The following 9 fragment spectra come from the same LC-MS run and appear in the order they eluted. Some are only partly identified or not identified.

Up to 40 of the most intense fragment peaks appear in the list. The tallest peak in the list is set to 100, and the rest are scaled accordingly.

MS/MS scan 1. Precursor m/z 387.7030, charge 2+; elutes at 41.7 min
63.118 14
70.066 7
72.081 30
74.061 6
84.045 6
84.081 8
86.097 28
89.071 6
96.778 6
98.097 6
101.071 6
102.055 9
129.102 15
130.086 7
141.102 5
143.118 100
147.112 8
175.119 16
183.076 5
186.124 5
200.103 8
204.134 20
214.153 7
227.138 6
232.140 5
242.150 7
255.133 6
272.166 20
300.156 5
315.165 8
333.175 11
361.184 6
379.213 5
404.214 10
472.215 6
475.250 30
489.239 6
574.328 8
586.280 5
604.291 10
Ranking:
1. EAQLEGK: 0.75
Marked peaks: immonium E-H2O (84.05), immonium K-NH3 (84.08), immonium L/I (86.10), immonium Q (101.07), a1 (102.06), y1-H2O (129.10), y1-NH3 (130.09), y1 (147.11), b2-H2O (183.08), y2-H2O (186.12), y2 (204.13), LEG internal (300.16), y3-H2O (315.17), y3 (333.18), y5 (574.33)

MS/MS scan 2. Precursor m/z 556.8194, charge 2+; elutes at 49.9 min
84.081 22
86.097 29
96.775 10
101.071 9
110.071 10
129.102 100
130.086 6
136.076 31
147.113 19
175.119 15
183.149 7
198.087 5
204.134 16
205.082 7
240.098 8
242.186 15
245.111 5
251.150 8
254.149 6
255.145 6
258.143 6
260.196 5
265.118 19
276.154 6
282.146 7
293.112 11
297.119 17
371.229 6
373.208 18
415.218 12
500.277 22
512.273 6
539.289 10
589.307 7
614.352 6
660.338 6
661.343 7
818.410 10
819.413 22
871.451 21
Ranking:
1. IKEQAKPIAD: 0.99
Backbone bonds with an ion: 6 of 9
Marked peaks: immonium K-NH3 (84.08), immonium L/I (86.10), immonium Q (101.07), y2 (205.08), b2 (242.19), b3 (371.23), y4 (415.22), y9++ (500.28), y6 (614.35), y8 (871.45)

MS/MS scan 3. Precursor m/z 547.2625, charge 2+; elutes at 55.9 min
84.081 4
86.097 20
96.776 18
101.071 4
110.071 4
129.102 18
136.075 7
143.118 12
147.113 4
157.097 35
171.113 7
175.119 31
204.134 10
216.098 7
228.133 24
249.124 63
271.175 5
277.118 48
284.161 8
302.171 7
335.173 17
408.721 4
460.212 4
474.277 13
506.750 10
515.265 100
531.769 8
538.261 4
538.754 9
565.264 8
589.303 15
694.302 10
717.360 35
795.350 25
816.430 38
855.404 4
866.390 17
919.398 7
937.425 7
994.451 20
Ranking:
1. VGAATETEM(cam)K: 0.70
Marked peaks: immonium K-NH3 (84.08), a2 (129.10), y1 (147.11), b2 (157.10), b3 (228.13), y2 (335.17), y8-H2O++ (460.21), parent-H2O++ (538.26), parent-NH3++ (538.75), y4 (565.26), y5 (694.30), y6 (795.35), y7 (866.39), y8 (937.43), y9 (994.45)

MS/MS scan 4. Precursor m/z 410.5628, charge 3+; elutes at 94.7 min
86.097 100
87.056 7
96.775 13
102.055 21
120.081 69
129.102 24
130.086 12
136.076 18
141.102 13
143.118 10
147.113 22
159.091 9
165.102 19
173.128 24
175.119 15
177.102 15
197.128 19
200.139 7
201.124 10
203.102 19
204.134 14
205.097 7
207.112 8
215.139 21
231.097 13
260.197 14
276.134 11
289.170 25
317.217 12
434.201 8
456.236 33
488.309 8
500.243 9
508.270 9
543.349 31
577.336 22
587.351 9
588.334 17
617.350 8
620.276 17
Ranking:
1. KAD(cam)QLEVELK: 0.50
2. (cam)-KADQLEVELK: 0.15
3. K(cam)ADQLEVELK: 0.05
Marked peaks under the best match: immonium L/I (86.10), immonium E (102.06), y1-H2O (129.10), y1-NH3 (130.09), y1 (147.11), b2 (200.14), y2 (260.20), y4 (488.31), b4 (500.24), y5 (617.35)

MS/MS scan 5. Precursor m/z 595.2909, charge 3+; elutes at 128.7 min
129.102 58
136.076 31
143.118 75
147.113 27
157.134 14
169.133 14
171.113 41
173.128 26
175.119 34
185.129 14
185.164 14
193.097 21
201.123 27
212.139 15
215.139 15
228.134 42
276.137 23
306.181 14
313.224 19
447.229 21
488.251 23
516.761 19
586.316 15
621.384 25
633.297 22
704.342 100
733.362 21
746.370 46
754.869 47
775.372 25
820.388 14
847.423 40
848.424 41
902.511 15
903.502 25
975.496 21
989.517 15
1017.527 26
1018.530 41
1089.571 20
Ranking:
1. M(ox)KTPLTEAVAAADSQGR with a sodium ion in place of a proton (+21.982 Da); the site is not settled: 0.40
Marked peaks: y1 (175.12), b2-CH4SO (212.14), b2 (276.14), y4 (447.23), y6 (633.30), y7 (704.34), y15-NH3++ (746.37), y15++ (754.87), y8 (775.37)

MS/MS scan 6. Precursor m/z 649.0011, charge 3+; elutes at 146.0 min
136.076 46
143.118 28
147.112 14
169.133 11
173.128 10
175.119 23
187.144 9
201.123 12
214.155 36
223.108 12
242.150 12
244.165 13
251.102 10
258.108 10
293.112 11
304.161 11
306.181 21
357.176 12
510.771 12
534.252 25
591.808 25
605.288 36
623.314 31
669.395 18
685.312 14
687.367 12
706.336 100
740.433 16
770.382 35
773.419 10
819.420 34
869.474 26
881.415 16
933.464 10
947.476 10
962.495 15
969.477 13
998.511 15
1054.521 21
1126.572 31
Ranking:
1. K(cam)ALLGEAEEQITATEER: 0.35
2. (cam)-KALLGEAEEQITATEER: 0.15
3. KALLGE(cam)AEEQITATEER: 0.15
Marked peaks under the best match: y1 (175.12), QI-CO internal (214.16), QI internal (242.15), EQ internal (258.11), y2 (304.16), y4 (534.25), y5 (605.29), b6 (669.40), y6 (706.34), b7 (740.43), y7 (819.42), b8 (869.47), y8 (947.48), b9 (998.51), b10 (1126.57)

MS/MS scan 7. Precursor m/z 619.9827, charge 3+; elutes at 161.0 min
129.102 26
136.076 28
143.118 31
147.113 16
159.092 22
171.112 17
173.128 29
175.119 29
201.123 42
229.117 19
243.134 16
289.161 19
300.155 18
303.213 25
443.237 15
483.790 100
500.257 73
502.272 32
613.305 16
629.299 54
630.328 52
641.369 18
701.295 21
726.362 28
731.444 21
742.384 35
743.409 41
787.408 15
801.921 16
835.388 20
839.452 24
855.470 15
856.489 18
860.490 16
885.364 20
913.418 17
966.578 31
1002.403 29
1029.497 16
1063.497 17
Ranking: no reliable match

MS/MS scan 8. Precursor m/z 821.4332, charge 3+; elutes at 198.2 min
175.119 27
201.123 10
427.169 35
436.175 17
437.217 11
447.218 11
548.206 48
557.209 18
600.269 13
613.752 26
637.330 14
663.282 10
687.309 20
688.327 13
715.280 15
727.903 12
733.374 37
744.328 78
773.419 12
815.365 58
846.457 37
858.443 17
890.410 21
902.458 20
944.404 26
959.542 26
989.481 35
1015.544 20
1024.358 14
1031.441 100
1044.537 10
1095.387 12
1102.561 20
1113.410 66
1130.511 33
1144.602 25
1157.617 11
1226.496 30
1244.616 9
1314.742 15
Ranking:
1. KAMLEDMAVLTNGQLITEDAGLK via the M+1 peak: 0.80
2. KAMLEDMAVLTN(deam)GQLITEDAGLK: 0.05
Marked peaks under the best match: b6 (688.33), y14-H2O++ (727.90), y7 (733.37), y8 (846.46), b8 (890.41), y9 (959.54), b9 (989.48), b10 (1102.56)

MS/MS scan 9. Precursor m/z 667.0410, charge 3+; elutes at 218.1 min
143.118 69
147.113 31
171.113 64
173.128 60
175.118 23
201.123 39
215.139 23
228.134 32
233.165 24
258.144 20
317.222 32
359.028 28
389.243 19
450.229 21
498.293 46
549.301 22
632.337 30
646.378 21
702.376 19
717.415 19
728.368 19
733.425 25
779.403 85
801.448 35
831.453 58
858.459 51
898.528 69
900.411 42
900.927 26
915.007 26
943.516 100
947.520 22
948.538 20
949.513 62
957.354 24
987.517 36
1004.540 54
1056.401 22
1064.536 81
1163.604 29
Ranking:
1. IGLNTALLEGPPGELLIEK + a sodium ion in place of a proton (+21.982 Da) (site open): 0.90
Marked peaks: a2 (143.12), y1 (147.11), b2 (171.11), LN internal (228.13), y2-H2O (258.14), y3 (389.24), y9++ (498.29), y15++ (801.45), y16++ (858.46), y8 (898.53), y17++ (915.01), y18++ (943.52), b9 (947.52), b10-NH3 (987.52), b10 (1004.54)

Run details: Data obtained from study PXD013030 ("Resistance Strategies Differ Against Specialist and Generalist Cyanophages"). Experimental condition: organism: Synechococcus; treatment: cyanophage infection. Proteolysis was carried out with trypsin. Spectra were acquired by HCD fragmentation; the instrument was Q Exactive.